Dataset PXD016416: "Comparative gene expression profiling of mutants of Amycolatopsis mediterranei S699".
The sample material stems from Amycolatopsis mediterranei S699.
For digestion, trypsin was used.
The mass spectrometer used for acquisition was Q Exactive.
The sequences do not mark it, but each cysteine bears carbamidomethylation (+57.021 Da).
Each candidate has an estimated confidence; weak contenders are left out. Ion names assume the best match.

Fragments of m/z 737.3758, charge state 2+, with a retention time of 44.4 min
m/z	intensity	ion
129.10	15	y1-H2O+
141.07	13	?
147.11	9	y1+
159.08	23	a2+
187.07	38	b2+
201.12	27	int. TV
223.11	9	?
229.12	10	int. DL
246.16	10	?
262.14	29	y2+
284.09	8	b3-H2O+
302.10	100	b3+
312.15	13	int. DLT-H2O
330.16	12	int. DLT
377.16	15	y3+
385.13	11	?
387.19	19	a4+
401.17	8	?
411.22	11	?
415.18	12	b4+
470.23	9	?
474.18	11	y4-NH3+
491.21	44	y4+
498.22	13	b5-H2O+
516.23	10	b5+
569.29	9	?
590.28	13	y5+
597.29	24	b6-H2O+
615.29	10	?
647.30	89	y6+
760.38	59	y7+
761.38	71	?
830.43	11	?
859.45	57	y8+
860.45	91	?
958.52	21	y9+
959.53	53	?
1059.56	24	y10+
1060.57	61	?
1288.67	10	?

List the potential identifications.
GEDLTVVLGVNDDK - almost certain, 99%

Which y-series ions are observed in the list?
y1, y2, y3, y4, y5, y6, y7, y8, y9 and y10.

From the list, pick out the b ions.
b2, b3, b4 and b5.